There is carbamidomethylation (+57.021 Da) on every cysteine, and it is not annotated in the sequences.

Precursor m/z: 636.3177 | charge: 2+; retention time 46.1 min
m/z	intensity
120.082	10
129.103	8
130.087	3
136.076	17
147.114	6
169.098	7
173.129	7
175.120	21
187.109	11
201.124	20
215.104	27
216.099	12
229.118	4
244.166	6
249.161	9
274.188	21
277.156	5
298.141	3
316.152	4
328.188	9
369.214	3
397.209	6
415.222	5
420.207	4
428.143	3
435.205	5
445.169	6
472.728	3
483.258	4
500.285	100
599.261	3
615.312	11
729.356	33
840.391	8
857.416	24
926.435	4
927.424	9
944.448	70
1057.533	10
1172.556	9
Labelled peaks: 173.13 is internal-IS-CO; 175.12 is y1; 187.11 is a2; 201.12 is internal-IS; 215.10 is b2; 216.10 is internal-SQ; 229.12 is internal-DI; 274.19 is y2; 298.14 is internal-DIS-H2O; 316.15 is internal-DIS; 328.19 is b3; 397.21 is b4-H2O; 415.22 is b4; 420.21 is y7-H2O^2; 445.17 is internal-SQND; 472.73 is y8^2; 483.26 is y4-NH3; 500.29 is y4; 615.31 is y5; 729.36 is y6; 840.39 is y7-NH3; 857.42 is y7; 926.44 is y8-H2O; 927.42 is y8-NH3; 944.45 is y8; 1057.53 is y9; 1172.56 is y10
First choice: VDISQNDPEVR (prob. 99%)
Mods: none
Calculated mass: 1270.6153 Da
Precursor error: +4.3 ppm
Matched intensity: 84%

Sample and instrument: The sample was taken from Homo sapiens. Enzyme used for proteolysis: trypsin. Measured on Q Exactive (HCD).